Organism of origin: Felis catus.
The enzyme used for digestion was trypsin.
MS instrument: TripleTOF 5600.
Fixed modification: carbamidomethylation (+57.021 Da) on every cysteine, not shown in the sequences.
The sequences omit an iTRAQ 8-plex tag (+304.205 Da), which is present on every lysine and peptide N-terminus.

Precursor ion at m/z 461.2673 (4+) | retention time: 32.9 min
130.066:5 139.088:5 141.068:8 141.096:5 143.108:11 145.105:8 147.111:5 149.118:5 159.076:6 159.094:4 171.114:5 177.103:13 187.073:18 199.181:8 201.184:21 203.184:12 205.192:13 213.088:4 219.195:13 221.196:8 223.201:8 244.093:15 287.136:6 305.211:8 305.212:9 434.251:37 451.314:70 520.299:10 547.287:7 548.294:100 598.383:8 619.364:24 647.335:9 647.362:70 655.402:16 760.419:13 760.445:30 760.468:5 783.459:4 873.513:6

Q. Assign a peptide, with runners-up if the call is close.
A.
  ENVLIGEGAGFK: high, 99%

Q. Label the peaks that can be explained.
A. y1 (451.314); y2 (598.383); y3 (655.402); y5 (783.459); b1 (434.251); b2 (548.294); b3 (647.362); b4 (760.445); a2 (520.299); a3 (619.364); intact tag (305.211)

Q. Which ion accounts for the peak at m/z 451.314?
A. That peak, m/z 451.314, is y1: the last residue (K), charge 1+.

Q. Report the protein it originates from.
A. Medium-chain specific acyl-CoA dehydrogenase, mitochondrial (ALDH1A3, A0ABI7Y1A1), residues 320 to 331.